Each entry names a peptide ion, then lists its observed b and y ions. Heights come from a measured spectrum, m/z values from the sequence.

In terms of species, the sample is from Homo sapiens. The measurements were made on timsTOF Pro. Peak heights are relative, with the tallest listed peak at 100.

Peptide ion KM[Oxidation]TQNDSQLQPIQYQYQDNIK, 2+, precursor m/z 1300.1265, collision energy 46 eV
374.240 ... 57 = y3
489.267 ... 57 = y4
617.325 ... 44 = y5
734.314 ... 100 = b6
780.389 ... 90 = y6
1190.547 ... 32 = b10
1312.653 ... 35 = y10
1409.706 ... 64 = y11

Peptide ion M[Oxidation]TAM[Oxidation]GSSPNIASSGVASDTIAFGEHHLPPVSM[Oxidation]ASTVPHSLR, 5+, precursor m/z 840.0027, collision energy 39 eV
249.090 ... 22 = b2
320.127 ... 25 = b3
354.711 ... 37 = y6 2+
375.235 ... 19 = y3
467.163 ... 20 = b4
512.294 ... 23 = y4
524.184 ... 16 = b5
557.787 ... 38 = y10 2+
601.303 ... 51 = y11 2+
609.347 ... 100 = y5
611.216 ... 51 = b6
650.838 ... 31 = y12 2+
698.248 ... 27 = b7
699.364 ... 31 = y13 2+
708.415 ... 30 = y6
747.890 ... 71 = y14 2+
795.301 ... 56 = b8
804.432 ... 33 = y15 2+
809.463 ... 27 = y7
896.495 ... 12 = y8
909.344 ... 43 = b9
967.532 ... 40 = y9
1022.428 ... 22 = b10
1034.523 ... 17 = y19 2+
1093.465 ... 28 = b11
1108.057 ... 35 = y20 2+
1114.567 ... 10 = y10
1143.576 ... 33 = y21 2+
1200.118 ... 22 = y22 2+
1201.599 ... 28 = y11
1250.642 ... 12 = y23 2+
1308.155 ... 7 = y24 2+
1351.671 ... 7 = y25 2+
1387.190 ... 12 = y26 2+
1494.773 ... 14 = y14

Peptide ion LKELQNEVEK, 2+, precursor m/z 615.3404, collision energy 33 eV
242.186 ... 20 = b2
276.155 ... 43 = y2
371.229 ... 57 = b3
375.224 ... 20 = y3
484.313 ... 23 = b4
504.266 ... 28 = y4
612.372 ... 33 = b5
618.309 ... 58 = y5
726.414 ... 12 = b6
746.368 ... 39 = y6
855.457 ... 12 = b7
859.452 ... 57 = y7
954.525 ... 20 = b8
988.495 ... 100 = y8
1083.568 ... 18 = b9
1116.589 ... 30 = y9

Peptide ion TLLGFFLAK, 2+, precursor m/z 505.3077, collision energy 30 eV
215.139 ... 39 = b2
328.223 ... 65 = b3
331.234 ... 100 = y3
478.302 ... 39 = y4
625.371 ... 58 = y5
682.392 ... 79 = y6
795.476 ... 82 = y7
908.560 ... 24 = y8

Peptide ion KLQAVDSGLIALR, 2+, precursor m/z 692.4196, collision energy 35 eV
242.186 ... 44 = b2
288.203 ... 35 = y2
370.245 ... 47 = b3
441.282 ... 50 = b4
472.324 ... 37 = y4
540.350 ... 21 = b5
585.408 ... 41 = y5
642.430 ... 35 = y6
655.377 ... 26 = b6
729.462 ... 90 = y7
742.409 ... 6 = b7
799.431 ... 19 = b8
844.489 ... 100 = y8
912.515 ... 31 = b9
943.557 ... 35 = y9
1014.594 ... 56 = y10
1025.599 ... 24 = b10
1142.653 ... 36 = y11
1255.737 ... 9 = y12

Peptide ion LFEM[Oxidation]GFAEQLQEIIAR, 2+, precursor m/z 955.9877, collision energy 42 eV
246.156 ... 8 = y2
359.240 ... 100 = y3
390.202 ... 22 = b3
472.324 ... 47 = y4
594.259 ... 37 = b5
601.367 ... 61 = y5
729.425 ... 36 = y6
812.365 ... 33 = b7
842.509 ... 42 = y7
970.568 ... 41 = y8
1099.611 ... 35 = y9

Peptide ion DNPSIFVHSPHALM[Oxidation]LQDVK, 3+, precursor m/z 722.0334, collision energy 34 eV
230.077 ... 48 = b2
246.181 ... 58 = y2
361.208 ... 57 = y3
414.162 ... 67 = b4
535.787 ... 40 = y9 2+
584.313 ... 89 = y10 2+
602.351 ... 26 = y5
616.296 ... 17 = b11 2+
627.829 ... 48 = y11 2+
674.314 ... 14 = b6
696.359 ... 100 = y12 2+
708.357 ... 30 = b13 2+
745.893 ... 27 = y13 2+
749.386 ... 17 = y6
773.383 ... 22 = b7
819.427 ... 38 = y14 2+
862.470 ... 21 = y7
875.969 ... 41 = y15 2+
910.442 ... 17 = b8
919.485 ... 42 = y16 2+
933.507 ... 30 = y8
959.959 ... 32 = b17 2+
968.011 ... 38 = y17 2+
1070.566 ... 6 = y9
1167.619 ... 16 = y10
1254.651 ... 33 = y11

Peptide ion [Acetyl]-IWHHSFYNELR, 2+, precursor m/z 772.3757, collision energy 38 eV
288.203 ... 100 = y2
479.240 ... 19 = b3
531.289 ... 38 = y4
694.352 ... 76 = y5
703.331 ... 87 = b5
841.420 ... 58 = y6
850.399 ... 15 = b6
1013.463 ... 22 = b7
1127.506 ... 50 = b8
1256.548 ... 33 = b9

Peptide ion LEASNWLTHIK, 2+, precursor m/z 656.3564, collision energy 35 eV
243.134 ... 100 = b2
260.197 ... 35 = y2
314.171 ... 48 = b3
397.256 ... 49 = y3
401.203 ... 34 = b4
498.303 ... 54 = y4
515.246 ... 32 = b5
611.388 ... 50 = y5
701.325 ... 10 = b6
797.467 ... 38 = y6
814.409 ... 33 = b7
911.510 ... 38 = y7
915.457 ... 64 = b8
998.542 ... 35 = y8
1069.579 ... 51 = y9
1198.621 ... 10 = y10